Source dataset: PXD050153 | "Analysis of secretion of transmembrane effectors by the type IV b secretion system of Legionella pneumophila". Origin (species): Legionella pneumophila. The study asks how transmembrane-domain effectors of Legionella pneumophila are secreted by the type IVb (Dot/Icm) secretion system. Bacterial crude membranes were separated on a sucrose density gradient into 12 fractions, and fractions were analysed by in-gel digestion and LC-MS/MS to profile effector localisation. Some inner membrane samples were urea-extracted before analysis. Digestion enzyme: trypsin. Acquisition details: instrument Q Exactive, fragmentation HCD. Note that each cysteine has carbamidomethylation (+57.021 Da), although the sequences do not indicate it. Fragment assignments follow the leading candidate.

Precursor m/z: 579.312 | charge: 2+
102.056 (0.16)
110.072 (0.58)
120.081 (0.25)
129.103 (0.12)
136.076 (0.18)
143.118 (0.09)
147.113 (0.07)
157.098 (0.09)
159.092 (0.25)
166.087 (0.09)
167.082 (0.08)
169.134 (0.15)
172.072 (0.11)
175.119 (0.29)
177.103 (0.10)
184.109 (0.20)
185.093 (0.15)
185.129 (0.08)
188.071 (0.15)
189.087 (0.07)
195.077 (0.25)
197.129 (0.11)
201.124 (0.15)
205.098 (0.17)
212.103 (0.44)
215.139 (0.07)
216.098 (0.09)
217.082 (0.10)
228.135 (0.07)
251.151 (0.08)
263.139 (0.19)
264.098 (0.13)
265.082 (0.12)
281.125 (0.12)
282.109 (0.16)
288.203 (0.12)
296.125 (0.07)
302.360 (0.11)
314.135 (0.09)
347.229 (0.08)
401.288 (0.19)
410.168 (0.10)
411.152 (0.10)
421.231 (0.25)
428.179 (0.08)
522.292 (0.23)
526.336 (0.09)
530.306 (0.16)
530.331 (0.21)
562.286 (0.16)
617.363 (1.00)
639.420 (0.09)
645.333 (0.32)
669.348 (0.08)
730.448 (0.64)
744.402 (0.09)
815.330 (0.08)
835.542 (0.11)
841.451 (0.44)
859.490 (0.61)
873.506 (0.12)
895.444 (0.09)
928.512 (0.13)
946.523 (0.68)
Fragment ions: 617.363 [y5], 946.523 [y8], 730.448 [y6], 859.490 [y7], 212.103 [b2], 175.119 [y1], 195.077 [b2-17], 522.292 [y9^2+], 530.331 [y4], 184.109 [a2], 401.288 [y3], 282.109 [b3-17], 102.056 [imm E], 185.093 [int(PS)], 201.124 [int(IS)], 928.512 [y8-18], 281.125 [b3-18], 288.203 [y2], 410.168 [b4-18], 217.082 [int(SE)], 411.152 [b4-17], 314.135 [int(PSE)], 157.098 [int(PS-28)], 428.179 [b4], 167.082 [int(PS-18)], 296.125 [int(PSE-18)], 189.087 [int(SE-28)]
Putative peptide: NPSEISELIR, very strong, 99%
Formula: C49H84N14O18
Backbone bonds with an ion: 9 of 9
Protein's organism: Legionella pneumophila
Measured neutral mass: 1156.609 Da